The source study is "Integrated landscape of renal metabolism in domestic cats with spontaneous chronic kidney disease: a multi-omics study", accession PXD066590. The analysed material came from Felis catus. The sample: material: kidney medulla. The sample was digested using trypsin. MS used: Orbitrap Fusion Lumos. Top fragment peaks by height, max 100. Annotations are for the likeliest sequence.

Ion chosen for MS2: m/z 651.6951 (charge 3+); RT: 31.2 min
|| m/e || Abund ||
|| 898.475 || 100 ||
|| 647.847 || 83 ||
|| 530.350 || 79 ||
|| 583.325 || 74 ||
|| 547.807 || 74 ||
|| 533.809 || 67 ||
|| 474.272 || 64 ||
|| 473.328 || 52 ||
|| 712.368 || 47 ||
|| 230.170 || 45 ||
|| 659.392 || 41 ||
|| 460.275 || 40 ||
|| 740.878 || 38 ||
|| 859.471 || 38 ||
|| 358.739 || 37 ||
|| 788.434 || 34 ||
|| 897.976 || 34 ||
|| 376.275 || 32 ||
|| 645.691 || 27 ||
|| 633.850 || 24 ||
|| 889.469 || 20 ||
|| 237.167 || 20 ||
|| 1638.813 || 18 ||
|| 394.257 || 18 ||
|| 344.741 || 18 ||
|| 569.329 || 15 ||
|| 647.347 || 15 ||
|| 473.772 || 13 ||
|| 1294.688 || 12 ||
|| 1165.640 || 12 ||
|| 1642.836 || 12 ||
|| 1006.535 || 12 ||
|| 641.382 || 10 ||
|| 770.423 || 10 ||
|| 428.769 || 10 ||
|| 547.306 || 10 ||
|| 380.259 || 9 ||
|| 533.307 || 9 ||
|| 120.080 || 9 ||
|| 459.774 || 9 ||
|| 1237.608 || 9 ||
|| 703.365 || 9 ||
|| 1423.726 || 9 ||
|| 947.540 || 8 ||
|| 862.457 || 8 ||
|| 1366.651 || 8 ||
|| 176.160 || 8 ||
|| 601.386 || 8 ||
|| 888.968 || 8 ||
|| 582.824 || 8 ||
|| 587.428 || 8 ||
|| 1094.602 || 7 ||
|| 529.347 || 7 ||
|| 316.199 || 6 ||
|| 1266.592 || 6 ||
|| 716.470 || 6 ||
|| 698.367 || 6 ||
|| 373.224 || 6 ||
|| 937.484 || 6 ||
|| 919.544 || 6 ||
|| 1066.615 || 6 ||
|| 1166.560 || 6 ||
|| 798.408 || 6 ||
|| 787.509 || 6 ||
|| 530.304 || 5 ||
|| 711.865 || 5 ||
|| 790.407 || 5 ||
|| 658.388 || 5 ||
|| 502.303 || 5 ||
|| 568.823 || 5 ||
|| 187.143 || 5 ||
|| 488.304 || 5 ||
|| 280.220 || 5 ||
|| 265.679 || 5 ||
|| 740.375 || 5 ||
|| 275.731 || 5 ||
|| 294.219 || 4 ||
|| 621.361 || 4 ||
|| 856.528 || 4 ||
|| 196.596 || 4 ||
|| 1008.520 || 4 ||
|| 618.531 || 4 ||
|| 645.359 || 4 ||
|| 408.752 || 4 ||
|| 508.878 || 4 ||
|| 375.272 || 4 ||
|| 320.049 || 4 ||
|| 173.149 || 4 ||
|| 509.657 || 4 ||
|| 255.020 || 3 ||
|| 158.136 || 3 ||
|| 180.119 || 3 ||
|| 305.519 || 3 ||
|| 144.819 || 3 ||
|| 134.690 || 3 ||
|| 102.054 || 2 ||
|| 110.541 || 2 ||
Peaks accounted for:
- 102.05: imm. E
- 120.08: imm. F
- 230.17: tag ion
- 237.17: y2^2+
- 265.68: y3^2+
- 294.22: b1^2+
- 358.74: b2^2+
- 376.28: y1
- 394.26: b3^2+
- 473.33: y2
- 474.27: b4^2+
- 530.35: y3
- 547.81: b5^2+
- 583.33: b6^2+
- 587.43: b1
- 641.38: y4-H2O
- 645.69: p-H2O^3+
- 647.85: b7^2+
- 659.39: y4
- 703.37: b8-H2O^2+
- 712.37: b8^2+
- 716.47: b2
- 740.88: b9^2+
- 770.42: y5-H2O
- 787.51: b3
- 788.43: y5
- 859.47: y6
- 919.54: a4
- 947.54: b4
- 1006.54: y7
- 1066.62: a5
- 1094.60: b5
- 1165.64: b6
- 1166.56: y8
- 1237.61: y9
- 1294.69: b7
- 1366.65: y10
- 1423.73: b8
Peptide call: [TMT6plex]-K[TMT6plex]EAC[Carbamidomethyl]FAEEGPK[TMT6plex] [0.99]
Molecular formula: C78[13C]12H144N17[15N]3O25S | Theoretical neutral mass: 1952.0646 Da | Cleavages seen: 10 of 10 | Protein: Albumin (ALB, P49064) | Residues: 588-598 | Species: Felis catus | Neutral mass: 1952.063 Da | Order not shown by the fragments: none